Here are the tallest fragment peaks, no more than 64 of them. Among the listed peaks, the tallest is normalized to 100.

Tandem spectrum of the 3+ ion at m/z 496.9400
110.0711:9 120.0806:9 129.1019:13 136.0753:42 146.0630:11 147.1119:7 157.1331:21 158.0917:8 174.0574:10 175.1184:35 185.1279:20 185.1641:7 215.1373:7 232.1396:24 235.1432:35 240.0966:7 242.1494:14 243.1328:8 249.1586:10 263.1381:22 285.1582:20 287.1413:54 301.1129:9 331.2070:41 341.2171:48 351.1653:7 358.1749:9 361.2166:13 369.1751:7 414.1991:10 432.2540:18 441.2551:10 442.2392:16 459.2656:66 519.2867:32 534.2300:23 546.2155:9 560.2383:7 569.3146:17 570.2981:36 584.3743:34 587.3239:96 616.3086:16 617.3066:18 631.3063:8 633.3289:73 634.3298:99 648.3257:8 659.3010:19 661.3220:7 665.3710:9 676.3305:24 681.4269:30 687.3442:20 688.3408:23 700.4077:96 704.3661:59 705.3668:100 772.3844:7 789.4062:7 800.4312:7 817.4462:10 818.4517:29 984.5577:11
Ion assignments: 175.12: y1 +R, 232.14: y2 +G, 331.21: y3 +V, 459.27: y4 +Q, 587.32: y5 +Q, 700.41: y6 +I, 984.56: y9 +NGI, 263.14: b2 +VY, 676.33: b6, 789.41: b7 +I, 158.09: y1-NH3, 441.26: y4-H2O, 442.24: y4-NH3, 570.30: y5-NH3, 659.30: b6-NH3, 772.38: b7-NH3, 235.14: a2, 301.11: internal ENG, 414.20: internal IENG, 136.08: immonium Y
Best hit: VYIENGIIQQVGR (highly likely, 90%)
Modified residues: none
Calculated mass: 1487.8096 Da
Intensity explained: 39%
Source protein: Dihydropyrimidinase-related protein 5 (DPYSL5, Q9BPU6)

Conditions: Species: Homo sapiens. Fragmentation type: HCD.